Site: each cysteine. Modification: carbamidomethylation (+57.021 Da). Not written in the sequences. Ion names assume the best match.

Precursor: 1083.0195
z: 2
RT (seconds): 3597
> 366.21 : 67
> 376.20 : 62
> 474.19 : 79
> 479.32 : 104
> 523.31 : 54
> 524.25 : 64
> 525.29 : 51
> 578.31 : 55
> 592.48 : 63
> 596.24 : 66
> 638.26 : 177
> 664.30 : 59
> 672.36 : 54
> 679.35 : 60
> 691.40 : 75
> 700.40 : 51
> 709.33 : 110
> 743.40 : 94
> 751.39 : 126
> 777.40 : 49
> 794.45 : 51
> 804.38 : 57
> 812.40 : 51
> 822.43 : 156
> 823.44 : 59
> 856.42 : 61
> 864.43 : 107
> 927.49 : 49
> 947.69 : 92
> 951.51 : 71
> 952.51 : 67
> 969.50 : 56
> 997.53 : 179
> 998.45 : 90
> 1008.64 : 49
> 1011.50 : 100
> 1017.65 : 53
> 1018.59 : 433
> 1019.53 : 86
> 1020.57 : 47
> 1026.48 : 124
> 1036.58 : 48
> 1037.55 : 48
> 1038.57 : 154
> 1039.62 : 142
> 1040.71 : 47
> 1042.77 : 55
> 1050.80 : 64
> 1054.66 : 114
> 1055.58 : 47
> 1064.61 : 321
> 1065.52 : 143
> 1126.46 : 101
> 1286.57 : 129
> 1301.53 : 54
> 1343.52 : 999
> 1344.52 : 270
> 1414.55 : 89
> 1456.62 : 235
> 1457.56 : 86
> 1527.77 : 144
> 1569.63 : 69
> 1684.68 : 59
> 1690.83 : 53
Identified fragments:
* 523.31 = y4
* 638.26 = y5 +D
* 751.39 = y6 +I
* 864.43 = y7 +L
* 1011.50 = y8 +F
* 1126.46 = y9 +D
* 1286.57 = y10 +C
* 1343.52 = y11 +G
* 672.36 = y11++
* 1456.62 = y12 +I
* 1569.63 = y13 +L
* 1684.68 = y14 +D
* 1026.48 = y17++ +GYF
* 596.24 = b5
* 709.33 = b6 +L
* 822.43 = b7 +I
* 1301.53 = b11
* 1414.55 = b12 +L
* 1527.77 = b13 +I
* 578.31 = b5-H2O
* 691.40 = b6-H2O
* 804.38 = b7-H2O
* 794.45 = a7
* 823.44 = b7 isotope
* 1344.52 = y11 isotope
* 1457.56 = y12 isotope
Best hit: LGYFDLIGCDFLIDDNFK - confident, 99%
Calculated mass: 2164.0187 Da; Error: +2.7 ppm; Explained intensity: 51%; Bonds covered: 12 of 17; Observed mass: 2164.024 Da

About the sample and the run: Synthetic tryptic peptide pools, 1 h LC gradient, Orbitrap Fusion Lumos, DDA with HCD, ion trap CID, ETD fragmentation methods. Experimental condition: run type: standard; material: synthetic tryptic peptide pool. Tandem mass spectra were obtained by CID. Expect fragment mass errors of up to 0.5 m/z. No biological sample was used; the peptides were synthesised.